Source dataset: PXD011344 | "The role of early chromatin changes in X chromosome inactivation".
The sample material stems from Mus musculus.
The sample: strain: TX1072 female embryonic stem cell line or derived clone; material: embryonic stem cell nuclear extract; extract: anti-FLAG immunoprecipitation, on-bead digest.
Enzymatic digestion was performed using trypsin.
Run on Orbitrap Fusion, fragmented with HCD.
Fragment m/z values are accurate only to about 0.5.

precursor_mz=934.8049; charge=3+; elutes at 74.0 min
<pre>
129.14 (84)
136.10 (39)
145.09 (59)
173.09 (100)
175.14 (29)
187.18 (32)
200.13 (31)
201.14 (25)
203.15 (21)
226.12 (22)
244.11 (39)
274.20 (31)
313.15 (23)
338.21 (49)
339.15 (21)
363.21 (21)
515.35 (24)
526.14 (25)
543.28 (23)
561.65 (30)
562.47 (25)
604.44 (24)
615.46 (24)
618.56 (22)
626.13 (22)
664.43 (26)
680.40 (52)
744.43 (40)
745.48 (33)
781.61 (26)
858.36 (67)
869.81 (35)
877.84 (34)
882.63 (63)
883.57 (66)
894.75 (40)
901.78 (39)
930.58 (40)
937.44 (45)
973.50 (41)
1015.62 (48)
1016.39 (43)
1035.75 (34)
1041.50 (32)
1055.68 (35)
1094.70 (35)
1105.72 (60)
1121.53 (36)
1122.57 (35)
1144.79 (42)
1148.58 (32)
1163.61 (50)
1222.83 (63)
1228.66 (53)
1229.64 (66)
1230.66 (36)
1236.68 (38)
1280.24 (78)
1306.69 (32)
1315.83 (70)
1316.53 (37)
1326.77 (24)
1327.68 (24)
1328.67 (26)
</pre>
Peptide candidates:
- VMKGVDDLDFFIGDEAIEKPTYATK	90%
Modified residues: none
Theoretical neutral mass: 2801.3833 Da
Error: +3.4 ppm
From protein: Actin-related protein 3 (Actr3, Q99JY9)
Species: Mus musculus
Measured neutral mass: 2801.393 Da
Order taken from the database: V1-K3, G4-V5, D6-D9, F10-D14, E18-K19, P20-T24
Labelled peaks: y6 680.40, y8 937.44, y9++ 526.14, y10 1121.53, y11++ 626.13, y20++ 1144.79, y22++ 1222.83, b5 515.35, b9 973.50, b24++ 1328.67, y1-H2O 129.14, a2 203.15, y10++ or y15+++ 561.65, b8 or y23+++ 858.36, immonium Y 136.10